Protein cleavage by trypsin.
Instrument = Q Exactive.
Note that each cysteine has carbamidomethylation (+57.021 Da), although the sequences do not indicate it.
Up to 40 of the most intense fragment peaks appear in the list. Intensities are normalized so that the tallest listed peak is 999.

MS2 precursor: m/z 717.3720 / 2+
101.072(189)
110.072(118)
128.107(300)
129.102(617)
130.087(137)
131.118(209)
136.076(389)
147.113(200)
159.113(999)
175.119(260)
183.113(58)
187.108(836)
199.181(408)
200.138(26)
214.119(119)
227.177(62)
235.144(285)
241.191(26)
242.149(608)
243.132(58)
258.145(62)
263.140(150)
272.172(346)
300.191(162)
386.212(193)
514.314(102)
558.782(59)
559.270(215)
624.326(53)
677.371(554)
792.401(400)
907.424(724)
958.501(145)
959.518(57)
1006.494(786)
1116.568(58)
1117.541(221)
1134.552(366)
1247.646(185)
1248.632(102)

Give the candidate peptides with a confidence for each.
SVLQVDDYKNPR
Confidence: 99%

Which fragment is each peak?
imm. Q: 101.072
imm. Y: 136.076
a2: 159.113
y1: 175.119
b2: 187.108
LQ internal: 242.149
y2: 272.172
b3: 300.191
y3: 386.212
y4: 514.314
y9-H2O^2+: 558.782
y9-NH3^2+: 559.270
y10^2+: 624.326
y5: 677.371
y6: 792.401
y7: 907.424
y8: 1006.494
y9-NH3: 1117.541
y9: 1134.552
y10: 1247.646

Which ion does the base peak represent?
The peak at m/z 159.113 is a2: the first 2 residues (SV), charge 1+, minus CO.

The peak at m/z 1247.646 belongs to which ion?
m/z 1247.646 represents y10, namely the last 10 residues (LQVDDYKNPR), charge 1+.